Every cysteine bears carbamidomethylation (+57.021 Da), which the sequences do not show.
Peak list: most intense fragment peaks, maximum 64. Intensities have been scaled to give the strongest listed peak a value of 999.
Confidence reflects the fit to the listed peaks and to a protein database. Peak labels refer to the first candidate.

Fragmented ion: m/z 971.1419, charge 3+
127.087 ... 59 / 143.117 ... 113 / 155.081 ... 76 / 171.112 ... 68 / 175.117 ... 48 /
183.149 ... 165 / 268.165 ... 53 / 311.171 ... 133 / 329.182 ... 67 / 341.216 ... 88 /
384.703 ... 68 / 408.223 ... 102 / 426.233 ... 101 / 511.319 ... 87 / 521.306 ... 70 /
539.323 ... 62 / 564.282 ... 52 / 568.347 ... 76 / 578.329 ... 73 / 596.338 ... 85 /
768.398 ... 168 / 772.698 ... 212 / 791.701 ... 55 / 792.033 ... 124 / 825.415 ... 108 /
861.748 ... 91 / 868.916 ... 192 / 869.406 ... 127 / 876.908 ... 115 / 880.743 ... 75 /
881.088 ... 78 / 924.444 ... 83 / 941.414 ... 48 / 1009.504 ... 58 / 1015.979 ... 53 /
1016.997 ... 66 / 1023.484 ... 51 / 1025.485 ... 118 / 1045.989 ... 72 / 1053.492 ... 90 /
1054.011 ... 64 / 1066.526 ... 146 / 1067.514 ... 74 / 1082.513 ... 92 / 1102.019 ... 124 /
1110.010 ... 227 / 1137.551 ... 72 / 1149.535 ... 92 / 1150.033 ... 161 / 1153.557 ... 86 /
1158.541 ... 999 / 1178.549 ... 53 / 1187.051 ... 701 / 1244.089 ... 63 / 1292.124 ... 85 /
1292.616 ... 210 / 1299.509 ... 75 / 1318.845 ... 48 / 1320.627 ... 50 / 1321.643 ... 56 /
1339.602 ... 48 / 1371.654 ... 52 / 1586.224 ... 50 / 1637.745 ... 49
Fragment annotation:
175.117  y1
768.398  y8
384.703  y8^2+
825.415  y9
1009.504  y11
1066.526  y12
1137.551  y13
868.916  y19^2+
1053.492  y24^2+
1110.010  y25^2+
1158.541  y26^2+
1187.051  y27^2+
1292.124  y29^2+
1320.627  y30^2+
171.112  b2
329.182  b4
426.233  b5
539.323  b6
596.338  b7
1015.979  y23-18^2+
1149.535  y26-18^2+
1150.033  y26-17^2+
1178.549  y27-17^2+
311.171  b4-18
408.223  b5-18
521.306  b6-18
578.329  b7-18
143.117  a2
511.319  a6
568.347  a7
127.087  int. GP-28
155.081  int. GP
268.165  int. GPI
1292.616  y29^2+ M+1
Candidates, best first: {"GLTGPIGPP[+15.9949]GP[+15.9949]AGAP[+15.9949]GDKGEAGPSGPP[+15.9949]GPTGAR": 0.25, "GLTGPIGPP[+15.9949]GPAGAP[+15.9949]GDKGEAGP[+15.9949]SGPP[+15.9949]GPTGAR": 0.20, "GLTGPIGP[+15.9949]P[+15.9949]GPAGAP[+15.9949]GDKGEAGPSGPP[+15.9949]GPTGAR": 0.10, "other": 0.45}
Too few site-determining ions to place the modification firmly.

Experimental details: enzyme=trypsin. Spectra from LTQ Orbitrap Velos.